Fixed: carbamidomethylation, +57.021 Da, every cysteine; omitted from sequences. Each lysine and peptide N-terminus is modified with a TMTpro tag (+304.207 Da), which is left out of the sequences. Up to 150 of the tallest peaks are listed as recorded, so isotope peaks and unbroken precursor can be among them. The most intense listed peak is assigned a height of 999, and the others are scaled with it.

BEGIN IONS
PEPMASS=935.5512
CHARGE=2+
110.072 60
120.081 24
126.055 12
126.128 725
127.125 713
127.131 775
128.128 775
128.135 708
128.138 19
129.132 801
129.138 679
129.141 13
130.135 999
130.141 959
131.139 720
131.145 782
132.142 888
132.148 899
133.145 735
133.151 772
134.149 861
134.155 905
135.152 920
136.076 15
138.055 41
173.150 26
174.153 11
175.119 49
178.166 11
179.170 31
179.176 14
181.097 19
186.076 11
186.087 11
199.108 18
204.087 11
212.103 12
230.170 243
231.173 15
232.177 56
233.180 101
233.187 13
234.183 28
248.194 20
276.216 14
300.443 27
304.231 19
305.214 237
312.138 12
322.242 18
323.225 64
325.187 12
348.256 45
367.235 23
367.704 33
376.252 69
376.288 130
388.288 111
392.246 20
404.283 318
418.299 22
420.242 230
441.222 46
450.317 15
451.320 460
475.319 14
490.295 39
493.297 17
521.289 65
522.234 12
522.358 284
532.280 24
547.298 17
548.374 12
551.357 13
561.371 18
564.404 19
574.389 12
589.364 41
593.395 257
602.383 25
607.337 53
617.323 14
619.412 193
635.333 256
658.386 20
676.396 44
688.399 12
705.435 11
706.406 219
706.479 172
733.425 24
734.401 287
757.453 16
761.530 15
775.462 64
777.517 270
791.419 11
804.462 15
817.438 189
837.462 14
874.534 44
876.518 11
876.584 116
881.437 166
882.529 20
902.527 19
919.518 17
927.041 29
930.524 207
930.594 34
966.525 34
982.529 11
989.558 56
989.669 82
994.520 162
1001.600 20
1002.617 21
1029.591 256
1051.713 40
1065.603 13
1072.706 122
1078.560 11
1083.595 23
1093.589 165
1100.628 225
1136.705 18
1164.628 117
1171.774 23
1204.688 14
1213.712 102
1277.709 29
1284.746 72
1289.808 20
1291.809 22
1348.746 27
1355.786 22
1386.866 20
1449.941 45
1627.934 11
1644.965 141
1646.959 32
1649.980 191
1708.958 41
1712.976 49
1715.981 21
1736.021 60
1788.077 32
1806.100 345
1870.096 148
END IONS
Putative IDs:
- DTNVM[+15.9949]LVALAAK [99%]
Mods: oxidation on M5; Molecular formula: C70[13C]14H146N16[15N]4O24S; Theoretical neutral mass: 1869.0891 Da; Share of listed intensity explained: 84%; From protein: Cytoskeleton-associated protein 5 (CKAP5, Q14008); Residues: 331-342; Precursor neutral mass: 1869.088 Da; Residues the ladder does not order: none
Fragment matches: 451.320: y1, 522.358: y2, 593.395: y3, 706.479: y4, 777.517: y5, 876.584: y6, 989.669: y7, 1136.705: y8, 420.242: b1, 521.289: b2, 635.333: b3, 734.401: b4, 881.437: b5, 994.520: b6, 1093.589: b7, 1164.628: b8, 1277.709: b9, 1348.746: b10, 1072.706: y8-CH4SO, 1171.774: y9-CH4SO, 1386.866: y11-CH4SO, 617.323: b3-H2O, 817.438: b5-CH4SO, 930.524: b6-CH4SO, 1029.591: b7-CH4SO, 1100.628: b8-CH4SO, 1213.712: b9-CH4SO, 1284.746: b10-CH4SO, 1355.786: b11-CH4SO, 392.246: a1, 493.297: a2, 607.337: a3, 706.406: a4, 966.525: a6, 927.041: precursor-NH3^2+, 1870.096: precursor, 305.214: whole tag, 126.128: reporter, 127.125: reporter, 127.131: reporter, 128.128: reporter, 128.135: reporter, 128.138: reporter, 129.132: reporter, 129.138: reporter, 129.141: reporter, 130.135: reporter, 130.141: reporter, 131.139: reporter, 131.145: reporter, 132.142: reporter, 132.148: reporter, 133.145: reporter, 133.151: reporter, 134.149: reporter, 134.155: reporter, 135.152: reporter

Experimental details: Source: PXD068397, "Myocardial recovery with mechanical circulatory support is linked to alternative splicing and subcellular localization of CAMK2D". Origin (species): Homo sapiens. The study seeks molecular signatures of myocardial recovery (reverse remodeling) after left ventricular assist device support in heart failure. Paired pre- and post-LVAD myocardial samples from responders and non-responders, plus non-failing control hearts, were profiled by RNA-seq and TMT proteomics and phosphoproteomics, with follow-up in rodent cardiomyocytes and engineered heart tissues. Proteolytic enzyme: trypsin. Spectra were acquired on Q Exactive HF-X. Fragments with a clear isotope pattern were recalculated as singly charged ions.